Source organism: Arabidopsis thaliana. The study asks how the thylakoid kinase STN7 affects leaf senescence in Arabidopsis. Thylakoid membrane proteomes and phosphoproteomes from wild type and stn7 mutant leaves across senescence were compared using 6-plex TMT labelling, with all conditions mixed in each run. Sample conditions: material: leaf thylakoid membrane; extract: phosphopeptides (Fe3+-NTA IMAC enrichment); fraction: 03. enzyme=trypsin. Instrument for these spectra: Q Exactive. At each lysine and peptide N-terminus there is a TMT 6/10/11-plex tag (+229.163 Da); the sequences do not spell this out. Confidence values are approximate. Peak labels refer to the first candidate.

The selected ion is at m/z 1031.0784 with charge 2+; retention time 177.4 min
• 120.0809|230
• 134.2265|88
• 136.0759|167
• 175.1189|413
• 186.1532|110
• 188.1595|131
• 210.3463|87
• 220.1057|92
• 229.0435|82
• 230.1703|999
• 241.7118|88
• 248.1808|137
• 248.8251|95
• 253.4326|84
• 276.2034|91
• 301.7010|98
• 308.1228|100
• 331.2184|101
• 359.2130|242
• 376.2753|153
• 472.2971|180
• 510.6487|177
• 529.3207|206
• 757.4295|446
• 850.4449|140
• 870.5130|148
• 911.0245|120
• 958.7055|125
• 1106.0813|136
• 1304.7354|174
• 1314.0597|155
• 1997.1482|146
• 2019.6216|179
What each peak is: 175.12 -> y1, 850.44 -> y8, 359.21 -> b1, 472.30 -> b2, 529.32 -> b3, 757.43 -> b5, 870.51 -> b6, 331.22 -> a1, 120.08 -> imm(F), 230.17 -> whole tag
Putative peptide: ELGIDIVIEGTGVFVDR
Est. probability: 80%
Other candidates: ELGIDLVIEGTGVFVDR (5%)
The I/L forms fit the peaks equally well.
Neutral mass: 2060.142 Da